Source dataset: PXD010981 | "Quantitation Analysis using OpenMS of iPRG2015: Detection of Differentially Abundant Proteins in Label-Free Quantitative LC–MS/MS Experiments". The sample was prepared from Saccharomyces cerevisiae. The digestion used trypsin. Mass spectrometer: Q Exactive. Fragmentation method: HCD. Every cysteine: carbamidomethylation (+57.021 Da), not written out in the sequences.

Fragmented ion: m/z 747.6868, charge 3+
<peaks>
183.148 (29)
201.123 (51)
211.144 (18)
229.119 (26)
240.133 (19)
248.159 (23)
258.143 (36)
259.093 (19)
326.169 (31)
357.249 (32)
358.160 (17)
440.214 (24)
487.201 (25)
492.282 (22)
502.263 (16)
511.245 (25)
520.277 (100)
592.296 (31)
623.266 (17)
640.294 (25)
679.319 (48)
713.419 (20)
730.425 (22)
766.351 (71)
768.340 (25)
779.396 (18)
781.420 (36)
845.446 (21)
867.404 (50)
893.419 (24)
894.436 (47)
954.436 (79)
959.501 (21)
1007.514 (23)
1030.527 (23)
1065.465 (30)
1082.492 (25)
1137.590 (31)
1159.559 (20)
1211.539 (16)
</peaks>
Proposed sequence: KEYVPLDNAEQSTSSSQETK - 0.99
Calculated monoisotopic mass: 2240.0445 Da | Error: -2.6 ppm | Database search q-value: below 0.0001 | Protein's organism: Saccharomyces cerevisiae | Neutral mass: 2240.039 Da
Identified fragments:
| m/z | ion |
|---|---|
| 248.159 | y2 |
| 592.296 | y5 |
| 679.319 | y6 |
| 766.351 | y7 |
| 867.404 | y8 |
| 954.436 | y9 |
| 1082.492 | y10 |
| 1211.539 | y11 |
| 258.143 | b2 |
| 520.277 | b4 |
| 730.425 | b6 |
| 845.446 | b7 |
| 959.501 | b8 |
| 1030.527 | b9 |
| 1159.559 | b10 |
| 1065.465 | y10-NH3 |
| 240.133 | b2-H2O |
| 502.263 | b4-H2O |
| 492.282 | a4 |
| 183.148 | int PL-CO |
| 201.123 | int LD-CO |
| 211.144 | int PL |
| 229.119 | int LD |
| 326.169 | int PLD |
| 440.214 | int PLDN |
| 640.294 | int PLDNAE |